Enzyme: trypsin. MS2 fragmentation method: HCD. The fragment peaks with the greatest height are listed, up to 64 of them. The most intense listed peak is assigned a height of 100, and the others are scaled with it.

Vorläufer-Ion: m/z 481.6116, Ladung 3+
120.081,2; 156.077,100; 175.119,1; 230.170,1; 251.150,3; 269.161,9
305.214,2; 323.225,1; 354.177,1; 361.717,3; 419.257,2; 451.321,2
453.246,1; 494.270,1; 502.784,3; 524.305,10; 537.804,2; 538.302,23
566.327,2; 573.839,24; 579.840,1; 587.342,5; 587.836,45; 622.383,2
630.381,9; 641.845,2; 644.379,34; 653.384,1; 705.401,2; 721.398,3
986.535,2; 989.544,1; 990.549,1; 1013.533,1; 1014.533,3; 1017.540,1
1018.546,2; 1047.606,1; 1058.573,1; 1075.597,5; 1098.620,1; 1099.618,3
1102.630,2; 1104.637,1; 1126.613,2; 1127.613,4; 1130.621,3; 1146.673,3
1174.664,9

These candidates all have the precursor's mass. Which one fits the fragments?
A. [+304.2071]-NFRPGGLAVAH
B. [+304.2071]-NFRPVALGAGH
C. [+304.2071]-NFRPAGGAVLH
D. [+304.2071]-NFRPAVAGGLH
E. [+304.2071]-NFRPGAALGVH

Option: C; peptide: [+304.2071]-NFRPAGGAVLH.

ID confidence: firm
Explained peaks: imm F (120.08); y1 (156.08); y2-H2O (251.15); y2 (269.16); tag ion (305.21); internal PAGGA (354.18); b3++ (361.72); b1 (419.26); internal PAGGAV (453.25); b7-NH3++ (494.27); b7++ (502.78); b8++ (538.30); b2 (566.33); b9++ (587.84); b10++ (644.38); b3-NH3 (705.40); y8 (721.40); a8 (1047.61); b8-NH3 (1058.57); b8 (1075.60); a9 (1146.67); b9 (1174.66)